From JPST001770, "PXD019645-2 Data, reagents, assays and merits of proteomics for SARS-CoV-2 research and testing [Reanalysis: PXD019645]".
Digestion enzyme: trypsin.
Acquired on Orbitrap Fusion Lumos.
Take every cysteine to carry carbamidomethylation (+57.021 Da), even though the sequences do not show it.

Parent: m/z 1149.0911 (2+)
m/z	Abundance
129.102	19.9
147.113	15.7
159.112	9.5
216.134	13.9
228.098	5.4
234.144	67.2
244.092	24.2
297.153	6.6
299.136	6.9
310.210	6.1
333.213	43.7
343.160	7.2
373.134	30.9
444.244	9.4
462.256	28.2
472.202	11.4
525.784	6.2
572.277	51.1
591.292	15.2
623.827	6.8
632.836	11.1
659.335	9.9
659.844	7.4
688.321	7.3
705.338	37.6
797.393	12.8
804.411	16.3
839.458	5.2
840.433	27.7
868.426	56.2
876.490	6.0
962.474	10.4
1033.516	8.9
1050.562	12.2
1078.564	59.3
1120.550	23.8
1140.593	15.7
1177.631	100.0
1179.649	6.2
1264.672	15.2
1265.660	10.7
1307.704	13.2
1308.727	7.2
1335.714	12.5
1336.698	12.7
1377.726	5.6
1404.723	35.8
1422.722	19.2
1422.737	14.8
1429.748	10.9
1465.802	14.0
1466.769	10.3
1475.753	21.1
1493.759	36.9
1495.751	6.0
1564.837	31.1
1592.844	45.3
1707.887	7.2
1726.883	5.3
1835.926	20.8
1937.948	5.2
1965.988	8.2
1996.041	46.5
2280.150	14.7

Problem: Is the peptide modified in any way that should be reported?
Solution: No modification to report.

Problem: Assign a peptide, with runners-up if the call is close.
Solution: SVDNRPQAPLVSASAVNEEVSK
Est. probability: 0.99

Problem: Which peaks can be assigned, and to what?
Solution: 129.102 -> y1-H2O+, 147.113 -> y1+, 159.112 -> a2+, 216.134 -> y2-H2O+, 234.144 -> y2+, 244.092 -> internal NE, 297.153 -> internal PQA, 310.210 -> internal PLV, 333.213 -> y3+, 343.160 -> internal VNE, 373.134 -> internal NEE, 444.244 -> y4-H2O+, 462.256 -> y4+, 472.202 -> internal VNEE, 572.277 -> b5+, 591.292 -> y5+, 623.827 -> b12-H2O++, 632.836 -> b12++, 659.844 -> b13-NH3++, 688.321 -> y6-NH3+, 705.338 -> y6+, 797.393 -> b7+, 804.411 -> y7+, 840.433 -> a8+, 868.426 -> b8+, 962.474 -> y9+, 1033.516 -> y10+, 1050.562 -> a10+, 1078.564 -> b10+, 1120.550 -> y11+, 1140.593 -> prec-NH3++, 1177.631 -> b11+, 1264.672 -> b12+, 1307.704 -> a13+, 1335.714 -> b13+, 1404.723 -> b14-H2O+, 1422.737 -> b14+, 1429.748 -> y14+, 1475.753 -> b15-H2O+, 1493.759 -> b15+, 1564.837 -> a16+, 1592.844 -> b16+, 1707.887 -> y17-H2O+, 1835.926 -> b18+, 1996.041 -> y19+

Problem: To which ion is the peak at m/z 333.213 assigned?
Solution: The signal at m/z 333.213 is annotated y3+: the last 3 residues (VSK), charge 1+.

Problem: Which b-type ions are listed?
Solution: b5, b7, b8, b10, b11, b12, b13, b14, b15, b16 and b18.